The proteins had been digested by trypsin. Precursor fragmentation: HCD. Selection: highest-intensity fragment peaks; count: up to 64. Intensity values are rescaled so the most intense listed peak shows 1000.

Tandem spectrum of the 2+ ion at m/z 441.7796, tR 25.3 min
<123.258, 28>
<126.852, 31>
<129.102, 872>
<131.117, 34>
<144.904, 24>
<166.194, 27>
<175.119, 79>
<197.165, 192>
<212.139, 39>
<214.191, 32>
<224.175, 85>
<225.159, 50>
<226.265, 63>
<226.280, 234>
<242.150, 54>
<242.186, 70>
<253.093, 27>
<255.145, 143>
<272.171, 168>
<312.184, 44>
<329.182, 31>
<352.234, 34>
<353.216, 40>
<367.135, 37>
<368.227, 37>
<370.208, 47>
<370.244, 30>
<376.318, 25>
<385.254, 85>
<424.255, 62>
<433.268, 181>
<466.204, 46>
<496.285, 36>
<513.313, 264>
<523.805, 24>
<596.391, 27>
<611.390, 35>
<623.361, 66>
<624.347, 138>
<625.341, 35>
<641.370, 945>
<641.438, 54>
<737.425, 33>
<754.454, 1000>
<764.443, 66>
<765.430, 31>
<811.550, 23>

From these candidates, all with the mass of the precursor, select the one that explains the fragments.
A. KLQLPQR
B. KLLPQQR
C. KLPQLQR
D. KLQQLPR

Choice D, KLQQLPR.

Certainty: near certain, 99%
Peak labels: 754.454 y6, 641.370 y5, 513.313 y4, 433.268 parent-NH3²⁺, 272.171 y2, 255.145 y2-NH3, 624.347 y5-NH3, 224.175 b2-H2O, 385.254 y3, 175.119 y1, 242.186 b2, 242.150 int. LQ, 225.159 b2-NH3, 370.208 int. LQQ, 353.216 b3-NH3, 368.227 y3-NH3, 496.285 y4-NH3, 611.390 b5, 352.234 b3-H2O, 737.425 y6-NH3, 214.191 a2, 370.244 b3